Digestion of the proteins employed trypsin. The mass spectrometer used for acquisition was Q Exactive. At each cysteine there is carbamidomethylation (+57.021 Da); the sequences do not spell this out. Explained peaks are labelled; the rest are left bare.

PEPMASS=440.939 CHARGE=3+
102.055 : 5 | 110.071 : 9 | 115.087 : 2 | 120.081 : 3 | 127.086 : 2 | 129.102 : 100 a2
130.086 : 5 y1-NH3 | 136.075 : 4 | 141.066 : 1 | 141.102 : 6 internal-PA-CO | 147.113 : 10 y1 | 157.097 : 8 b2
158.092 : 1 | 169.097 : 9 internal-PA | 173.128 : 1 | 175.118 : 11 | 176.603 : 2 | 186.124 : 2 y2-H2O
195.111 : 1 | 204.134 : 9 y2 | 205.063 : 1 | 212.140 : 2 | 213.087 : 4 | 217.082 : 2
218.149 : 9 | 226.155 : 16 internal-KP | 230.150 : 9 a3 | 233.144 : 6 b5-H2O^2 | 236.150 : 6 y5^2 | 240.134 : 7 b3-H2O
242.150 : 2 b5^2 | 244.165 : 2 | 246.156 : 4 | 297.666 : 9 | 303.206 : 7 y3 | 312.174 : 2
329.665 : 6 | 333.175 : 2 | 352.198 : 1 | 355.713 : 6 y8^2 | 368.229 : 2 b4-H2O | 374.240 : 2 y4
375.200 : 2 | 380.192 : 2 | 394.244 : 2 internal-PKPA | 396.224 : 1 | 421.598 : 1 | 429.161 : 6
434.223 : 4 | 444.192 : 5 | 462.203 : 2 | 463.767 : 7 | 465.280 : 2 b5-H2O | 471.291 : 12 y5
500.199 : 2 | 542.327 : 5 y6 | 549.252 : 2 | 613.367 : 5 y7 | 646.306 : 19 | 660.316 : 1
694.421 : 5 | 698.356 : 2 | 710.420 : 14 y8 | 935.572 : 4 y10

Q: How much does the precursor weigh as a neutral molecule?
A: With 1.00728 as the proton mass, (m/z − 1.00728) × 3 = 1319.795 Da.

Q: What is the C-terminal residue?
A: K = lysine.

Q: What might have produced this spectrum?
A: GVTKPKPAAPAVGK
Probability correct: 99%

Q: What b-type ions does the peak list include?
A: b2 and b5.

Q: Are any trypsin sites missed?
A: Missed cleavages: none.

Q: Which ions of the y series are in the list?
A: y1, y2, y3, y4, y5, y6, y7, y8 and y10.